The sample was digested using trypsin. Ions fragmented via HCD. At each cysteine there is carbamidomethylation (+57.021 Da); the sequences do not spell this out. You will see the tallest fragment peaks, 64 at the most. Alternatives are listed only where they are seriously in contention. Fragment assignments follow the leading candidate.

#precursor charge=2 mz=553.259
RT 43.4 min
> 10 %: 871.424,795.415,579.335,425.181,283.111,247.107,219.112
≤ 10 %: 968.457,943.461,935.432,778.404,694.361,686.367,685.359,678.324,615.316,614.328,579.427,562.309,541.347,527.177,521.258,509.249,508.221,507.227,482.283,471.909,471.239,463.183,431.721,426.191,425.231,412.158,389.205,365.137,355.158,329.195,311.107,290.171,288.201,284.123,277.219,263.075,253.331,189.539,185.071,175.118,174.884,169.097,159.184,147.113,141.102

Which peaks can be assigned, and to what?
  175.118 y1
  247.107 b2-CH4SO
  283.111 a2
  288.201 y2
  290.171 y5++
  311.107 b2
  389.205 y7-H2O++
  412.158 b3
  463.183 b4-CH4SO
  482.283 y4
  521.258 p-CH4SO++
  527.177 b4
  562.309 y5-NH3
  579.335 y5
  694.361 y6
  795.415 y7

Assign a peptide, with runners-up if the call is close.
  M(+15.99)YTDPGHIR (confidence 0.99)

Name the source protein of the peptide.
Tryptophan--tRNA ligase (B9G79_15805, A0A1Z3NBT5, Bdellovibrio bacteriovorus), residues 221 to 229.

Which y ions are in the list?
y1, y2, y4, y5, y6 and y7.

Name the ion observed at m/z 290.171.
The ion observed at m/z 290.171 is y5++. It represents the last 5 residues (PGHIR), charge 2+.